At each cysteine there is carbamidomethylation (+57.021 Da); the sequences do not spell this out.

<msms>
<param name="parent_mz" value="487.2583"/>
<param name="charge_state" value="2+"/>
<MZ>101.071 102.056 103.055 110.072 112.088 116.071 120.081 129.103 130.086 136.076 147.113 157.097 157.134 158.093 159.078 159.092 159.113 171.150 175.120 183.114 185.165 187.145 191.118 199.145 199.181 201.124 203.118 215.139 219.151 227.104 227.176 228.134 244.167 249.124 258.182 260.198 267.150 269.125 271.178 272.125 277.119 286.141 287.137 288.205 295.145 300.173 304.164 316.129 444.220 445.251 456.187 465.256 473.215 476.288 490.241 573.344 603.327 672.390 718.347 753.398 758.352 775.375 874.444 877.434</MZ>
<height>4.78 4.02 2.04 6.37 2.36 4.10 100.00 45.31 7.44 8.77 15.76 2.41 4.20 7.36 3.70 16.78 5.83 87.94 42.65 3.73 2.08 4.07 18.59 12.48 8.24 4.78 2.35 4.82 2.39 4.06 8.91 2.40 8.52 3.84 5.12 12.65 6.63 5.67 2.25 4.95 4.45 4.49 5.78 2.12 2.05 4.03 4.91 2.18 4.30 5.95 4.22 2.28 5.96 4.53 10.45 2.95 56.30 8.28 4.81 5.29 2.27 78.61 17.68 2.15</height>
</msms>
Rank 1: VVGDLWER (0.99)
Precursor error: -0.9 ppm; Matched intensity: 57%; Bonds covered: 7 of 7; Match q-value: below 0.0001; Protein's organism: Neurospora crassa; Order taken from the database: none
What each peak is: 171.150 = a2 | 775.375 = y6 | 603.327 = y4 | 129.103 = internal-VG-CO | 175.120 = y1 | 874.444 = y7 | 159.092 = imm W | 199.145 = b2 | 490.241 = y3 | 158.093 = y1-NH3 | 473.215 = y3-NH3 | 287.137 = y2-NH3 | 272.125 = internal-VGD | 304.164 = y2 | 718.347 = y5 | 286.141 = internal-GDL | 300.173 = internal-LW | 102.056 = imm E | 157.097 = internal-VG | 112.088 = imm R-NH3 | 758.352 = y6-NH3 | 316.129 = internal-WE

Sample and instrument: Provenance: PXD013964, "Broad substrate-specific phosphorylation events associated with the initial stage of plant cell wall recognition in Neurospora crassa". Material from Neurospora crassa was analysed. Sample details: strain: FGSC 2489; genotype: wild type; medium: Vogel's salts, pre-grown on 2% sucrose; treatment: D-xylose; dose: 2 mM; time: 2 minute. Enzyme used for proteolysis: trypsin. The instrument in this experiment was Q Exactive.